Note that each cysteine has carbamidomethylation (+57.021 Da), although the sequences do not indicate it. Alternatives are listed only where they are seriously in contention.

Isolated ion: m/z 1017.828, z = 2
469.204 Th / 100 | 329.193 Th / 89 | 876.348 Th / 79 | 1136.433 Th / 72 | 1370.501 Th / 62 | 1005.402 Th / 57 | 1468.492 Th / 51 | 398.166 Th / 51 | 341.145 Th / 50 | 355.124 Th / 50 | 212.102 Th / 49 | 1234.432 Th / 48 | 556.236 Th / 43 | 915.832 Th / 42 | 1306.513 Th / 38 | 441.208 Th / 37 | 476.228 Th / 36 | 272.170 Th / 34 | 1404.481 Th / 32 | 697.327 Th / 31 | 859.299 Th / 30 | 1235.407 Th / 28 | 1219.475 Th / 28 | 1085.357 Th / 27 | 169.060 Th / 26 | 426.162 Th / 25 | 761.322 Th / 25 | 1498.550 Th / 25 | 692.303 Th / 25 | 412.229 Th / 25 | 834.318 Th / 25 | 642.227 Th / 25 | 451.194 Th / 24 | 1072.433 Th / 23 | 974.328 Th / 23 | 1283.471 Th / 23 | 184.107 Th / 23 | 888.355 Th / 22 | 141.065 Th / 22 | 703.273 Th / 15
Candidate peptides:
- AS(+79.97)AEGASM(+15.99)MEDS(+79.97)SEM(+15.99)GPR (confidence 90%)
- AS(+79.97)AEGASM(+15.99)MEDSS(+79.97)EM(+15.99)GPR (confidence 5%)
Same sequence; the site is what is uncertain.
Elemental formula: C70H117N21O39P2S3; Calculated mass: 2033.6455 Da; Order taken from the database: A1-A6, S7-E10, S13-E14, P17-R18
Peak assignments (first sequence): b(6)-H3PO4 (469.204), y(3) (329.193), y(8)-H3PO4 (876.348), y(10)-H3PO4 (1136.433), y(12)-H3PO4 (1370.501), y(9)-H3PO4 (1005.402), y(12) (1468.492), b(5)-H3PO4 (398.166), b(4)-H3PO4 (341.145), b(3)-H3PO4 (212.102), b(7)-H3PO4 (556.236), y(4) (476.228), y(2) (272.170), y(12)-CH4SO (1404.481), y(7) (859.299), y(9)-H2O (1085.357), y(7)-H3PO4 (761.322), y(14)-H3PO4 (1498.550), y(6) (692.303), y(4)-CH4SO (412.229), b(9)-H3PO4 (834.318), y(8) (974.328), y(11)-H3PO4 (1283.471), b(2)-H3PO4 (141.065), b(8)-H3PO4 (703.273)

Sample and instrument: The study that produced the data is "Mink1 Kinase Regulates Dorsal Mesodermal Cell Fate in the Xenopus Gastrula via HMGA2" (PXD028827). The sample was prepared from Xenopus tropicalis. Conditions of this sample: material: whole embryo lysate, soluble fraction; genotype: mink1 crispant; treatment: Cas9 with mink1 sgRNA injection; time: stage 11.5. Data acquired on LTQ Orbitrap Elite.